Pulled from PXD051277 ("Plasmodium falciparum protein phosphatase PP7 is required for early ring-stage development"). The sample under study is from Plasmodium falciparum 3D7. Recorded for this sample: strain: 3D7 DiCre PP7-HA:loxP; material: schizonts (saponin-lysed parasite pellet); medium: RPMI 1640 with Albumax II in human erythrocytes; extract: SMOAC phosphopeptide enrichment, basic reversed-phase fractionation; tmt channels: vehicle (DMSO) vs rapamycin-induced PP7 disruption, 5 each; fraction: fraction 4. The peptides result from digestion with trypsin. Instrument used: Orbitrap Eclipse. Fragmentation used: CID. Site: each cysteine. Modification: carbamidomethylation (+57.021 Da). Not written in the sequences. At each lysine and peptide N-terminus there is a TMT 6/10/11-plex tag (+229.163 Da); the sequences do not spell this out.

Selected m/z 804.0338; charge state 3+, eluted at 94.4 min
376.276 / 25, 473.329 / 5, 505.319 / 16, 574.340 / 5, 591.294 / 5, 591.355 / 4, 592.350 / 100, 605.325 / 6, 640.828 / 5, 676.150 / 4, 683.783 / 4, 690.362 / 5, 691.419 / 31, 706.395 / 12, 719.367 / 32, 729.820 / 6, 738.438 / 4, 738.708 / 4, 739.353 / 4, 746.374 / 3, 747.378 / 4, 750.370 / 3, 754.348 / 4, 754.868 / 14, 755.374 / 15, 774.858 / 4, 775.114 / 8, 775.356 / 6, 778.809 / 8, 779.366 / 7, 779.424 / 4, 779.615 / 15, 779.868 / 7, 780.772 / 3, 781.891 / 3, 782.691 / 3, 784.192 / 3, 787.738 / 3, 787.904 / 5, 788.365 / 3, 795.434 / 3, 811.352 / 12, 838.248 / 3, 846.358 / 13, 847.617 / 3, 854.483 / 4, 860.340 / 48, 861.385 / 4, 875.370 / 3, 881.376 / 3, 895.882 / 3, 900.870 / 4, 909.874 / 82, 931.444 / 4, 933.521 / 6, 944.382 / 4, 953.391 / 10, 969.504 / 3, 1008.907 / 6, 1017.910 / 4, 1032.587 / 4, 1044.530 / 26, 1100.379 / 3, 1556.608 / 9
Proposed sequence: NNFNPDIS[Phospho]DDDYVSEK [0.99]
Modifications: phosphorylation on S8; Monoisotopic mass: 2409.0779 Da; Matched intensity: 42%; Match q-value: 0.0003
Fragment assignments:
376.276 / 25 (y(1)), 473.329 / 5 (?), 505.319 / 16 (y(2)), 574.340 / 5 (y(3)-H2O), 591.294 / 5 (?), 591.355 / 4 (?), 592.350 / 100 (y(3)), 605.325 / 6 (b(3)), 640.828 / 5 (?), 676.150 / 4 (?), 683.783 / 4 (y(9) 2+), 690.362 / 5 (?), 691.419 / 31 (y(4)), 706.395 / 12 (?), 719.367 / 32 (b(4)), 729.820 / 6 (?), 738.438 / 4 (?), 738.708 / 4 (?), 739.353 / 4 (?), 746.374 / 3 (?), 747.378 / 4 (?), 750.370 / 3 (?), 754.348 / 4 (?), 754.868 / 14 (?), 755.374 / 15 (?), 774.858 / 4 (?), 775.114 / 8 (?), 775.356 / 6 (?), 778.809 / 8 (?), 779.366 / 7 (?), 779.424 / 4 (?), 779.615 / 15 (?), 779.868 / 7 (?), 780.772 / 3 (?), 781.891 / 3 (?), 782.691 / 3 (?), 784.192 / 3 (?), 787.738 / 3 (?), 787.904 / 5 (?), 788.365 / 3 (?), 795.434 / 3 (?), 811.352 / 12 (?), 838.248 / 3 (?), 846.358 / 13 (y(12) 2+), 847.617 / 3 (?), 854.483 / 4 (y(5)), 860.340 / 48 (?), 861.385 / 4 (?), 875.370 / 3 (?), 881.376 / 3 (?), 895.882 / 3 (?), 900.870 / 4 (?), 909.874 / 82 (?), 931.444 / 4 (b(6)), 933.521 / 6 (?), 944.382 / 4 (?), 953.391 / 10 (?), 969.504 / 3 (y(6)), 1008.907 / 6 (?), 1017.910 / 4 (?), 1032.587 / 4 (?), 1044.530 / 26 (b(7)), 1100.379 / 3 (?), 1556.608 / 9 (b(11))